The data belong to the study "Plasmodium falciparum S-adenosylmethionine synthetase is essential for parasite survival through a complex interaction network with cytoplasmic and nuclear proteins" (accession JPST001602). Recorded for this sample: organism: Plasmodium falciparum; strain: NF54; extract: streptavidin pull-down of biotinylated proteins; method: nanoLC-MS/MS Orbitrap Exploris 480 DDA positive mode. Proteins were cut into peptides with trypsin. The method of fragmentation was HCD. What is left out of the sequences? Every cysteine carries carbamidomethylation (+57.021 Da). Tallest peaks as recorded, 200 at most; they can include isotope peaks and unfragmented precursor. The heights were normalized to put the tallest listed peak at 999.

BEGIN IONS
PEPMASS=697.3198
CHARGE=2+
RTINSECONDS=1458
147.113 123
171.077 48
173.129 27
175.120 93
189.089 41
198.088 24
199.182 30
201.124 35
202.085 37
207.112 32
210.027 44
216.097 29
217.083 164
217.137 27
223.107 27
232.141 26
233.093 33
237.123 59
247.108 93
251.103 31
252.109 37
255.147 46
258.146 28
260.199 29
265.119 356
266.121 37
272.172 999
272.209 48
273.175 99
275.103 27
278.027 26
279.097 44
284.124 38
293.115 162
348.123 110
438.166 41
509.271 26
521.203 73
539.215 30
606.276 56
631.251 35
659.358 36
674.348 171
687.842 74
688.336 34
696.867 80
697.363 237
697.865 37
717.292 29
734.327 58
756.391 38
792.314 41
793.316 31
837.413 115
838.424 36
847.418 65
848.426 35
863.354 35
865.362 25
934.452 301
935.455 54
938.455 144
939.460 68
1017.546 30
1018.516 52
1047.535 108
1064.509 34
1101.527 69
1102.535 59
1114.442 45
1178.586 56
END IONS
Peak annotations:
* 175.12 = y1+ +R
* 272.17 = y2+ +P
* 674.35 = y6+
* 837.41 = y7+ +Y
* 938.46 = y8+ +T
* 1101.53 = y9+ +Y
* 293.12 = b2+ +EY
* 255.15 = y2-NH3+
* 275.10 = b2-H2O+
* 438.17 = b3-H2O+
* 539.22 = b4-H2O+
* 265.12 = a2+
* 173.13 = int(SI-CO)
* 201.12 = int(SI)
* 223.11 = int(YS-CO)
* 233.09 = int(YS-H2O)
* 251.10 = int(YS)
* 266.12 = a2+ M+1
* 273.18 = y2+ M+1
* 838.42 = y7+ M+1
* 939.46 = y8+ M+1
* 1102.54 = y9+ M+1
Match: EYYTYSSIDPR 99%
Chemical formula: C63H88N14O22 | Theoretical neutral mass: 1392.6198 Da | Precursor error: +3.8 ppm | Intensity explained: 49% | Measured neutral mass: 1392.625 Da
Probable second peptide in the scan: TDMLSLQNEESK [z=2] - y1+ 147.11, b2+ 217.08, b3+ 348.12, y5+ 606.28, y7+ 847.42, y8+ 934.45, y9+ 1047.54